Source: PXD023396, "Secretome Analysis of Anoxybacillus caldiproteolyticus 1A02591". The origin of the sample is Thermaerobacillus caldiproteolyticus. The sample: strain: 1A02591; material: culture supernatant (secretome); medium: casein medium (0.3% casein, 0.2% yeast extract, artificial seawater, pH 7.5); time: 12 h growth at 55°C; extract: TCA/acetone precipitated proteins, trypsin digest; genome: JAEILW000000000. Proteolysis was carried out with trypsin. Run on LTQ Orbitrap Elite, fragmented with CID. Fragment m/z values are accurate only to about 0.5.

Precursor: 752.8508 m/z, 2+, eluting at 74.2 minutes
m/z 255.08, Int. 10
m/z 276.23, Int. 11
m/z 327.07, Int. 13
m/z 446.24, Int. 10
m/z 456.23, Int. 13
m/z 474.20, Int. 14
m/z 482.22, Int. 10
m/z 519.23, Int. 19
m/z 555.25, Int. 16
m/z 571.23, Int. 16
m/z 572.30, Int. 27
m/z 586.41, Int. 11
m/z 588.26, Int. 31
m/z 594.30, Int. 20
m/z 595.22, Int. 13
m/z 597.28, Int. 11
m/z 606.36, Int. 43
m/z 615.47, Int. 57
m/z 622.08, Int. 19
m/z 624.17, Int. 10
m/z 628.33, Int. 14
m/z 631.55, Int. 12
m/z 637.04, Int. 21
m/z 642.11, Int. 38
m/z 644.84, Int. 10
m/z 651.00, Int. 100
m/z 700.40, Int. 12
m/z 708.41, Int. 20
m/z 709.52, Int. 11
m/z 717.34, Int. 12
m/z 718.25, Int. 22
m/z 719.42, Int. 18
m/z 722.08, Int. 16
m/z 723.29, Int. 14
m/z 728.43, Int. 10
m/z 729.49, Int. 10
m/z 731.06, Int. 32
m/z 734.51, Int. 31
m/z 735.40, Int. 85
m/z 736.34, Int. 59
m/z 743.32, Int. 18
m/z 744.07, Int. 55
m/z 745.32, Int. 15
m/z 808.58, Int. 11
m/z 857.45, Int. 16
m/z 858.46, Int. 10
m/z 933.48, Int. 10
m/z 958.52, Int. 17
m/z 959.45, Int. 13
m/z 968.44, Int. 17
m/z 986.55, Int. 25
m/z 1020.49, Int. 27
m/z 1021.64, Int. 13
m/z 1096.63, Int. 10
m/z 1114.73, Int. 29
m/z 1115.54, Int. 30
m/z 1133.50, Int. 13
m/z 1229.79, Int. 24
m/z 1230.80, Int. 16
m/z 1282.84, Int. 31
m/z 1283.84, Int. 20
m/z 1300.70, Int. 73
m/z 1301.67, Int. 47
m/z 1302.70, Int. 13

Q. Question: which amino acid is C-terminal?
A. Tryptophan, symbol W.

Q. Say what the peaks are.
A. [(276.23, "y2 +AW"), (519.23, "y4 +QD"), (933.48, "y7 +REE"), (1020.49, "y8 +S"), (1133.50, "y9 +I"), (572.30, "b5"), (728.43, "b6 +R"), (857.45, "b7 +E"), (986.55, "b8 +E"), (1114.73, "b9 +Q"), (1229.79, "b10 +D"), (615.47, "b10++"), (1300.70, "b11 +A"), (651.00, "b11++"), (1115.54, "y9-H2O"), (968.44, "b8-H2O"), (1096.63, "b9-H2O"), (958.52, "a8"), (744.07, "parent-H2O++"), (858.46, "b7 M+1"), (1021.64, "y8 M+1"), (1230.80, "b10 M+1"), (1301.67, "b11 M+1")]

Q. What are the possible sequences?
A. ELEISREEQDAW
Est. probability: 0.99